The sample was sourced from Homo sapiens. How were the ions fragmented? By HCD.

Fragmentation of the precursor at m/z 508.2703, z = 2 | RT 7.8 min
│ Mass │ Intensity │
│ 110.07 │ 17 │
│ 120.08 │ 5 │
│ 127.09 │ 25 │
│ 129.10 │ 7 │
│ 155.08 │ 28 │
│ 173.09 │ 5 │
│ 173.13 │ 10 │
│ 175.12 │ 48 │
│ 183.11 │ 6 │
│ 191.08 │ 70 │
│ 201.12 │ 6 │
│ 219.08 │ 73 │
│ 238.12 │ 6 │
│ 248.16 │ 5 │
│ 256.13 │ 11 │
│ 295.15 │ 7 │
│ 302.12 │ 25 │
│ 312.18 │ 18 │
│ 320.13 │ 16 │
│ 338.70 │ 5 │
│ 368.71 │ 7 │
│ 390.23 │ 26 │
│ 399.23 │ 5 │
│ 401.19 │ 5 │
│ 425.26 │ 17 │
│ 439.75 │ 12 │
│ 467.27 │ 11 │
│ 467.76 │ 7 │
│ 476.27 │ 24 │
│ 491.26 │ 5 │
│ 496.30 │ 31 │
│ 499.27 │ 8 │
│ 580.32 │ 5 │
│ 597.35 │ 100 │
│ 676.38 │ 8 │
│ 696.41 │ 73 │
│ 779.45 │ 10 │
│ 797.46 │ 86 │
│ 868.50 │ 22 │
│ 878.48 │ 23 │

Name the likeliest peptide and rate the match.
1) M[Oxidation]ATVTALHR | 0.99

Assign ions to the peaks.
110.07: immonium H
155.08: b2-64
173.09: int. AT
173.13: int. TV-28
175.12: y1
183.11: int. TV-18
191.08: a2
201.12: int. TV
219.08: b2
256.13: b3-64
295.15: y2-17
302.12: b3-18
312.18: y2
320.13: b3
390.23: y7-18^2
399.23: y7^2
401.19: b4-18
425.26: y3
476.27: precursor-64^2
496.30: y4
499.27: precursor-18^2
580.32: y5-17
597.35: y5
696.41: y6
779.45: y7-18
797.46: y7
868.50: y8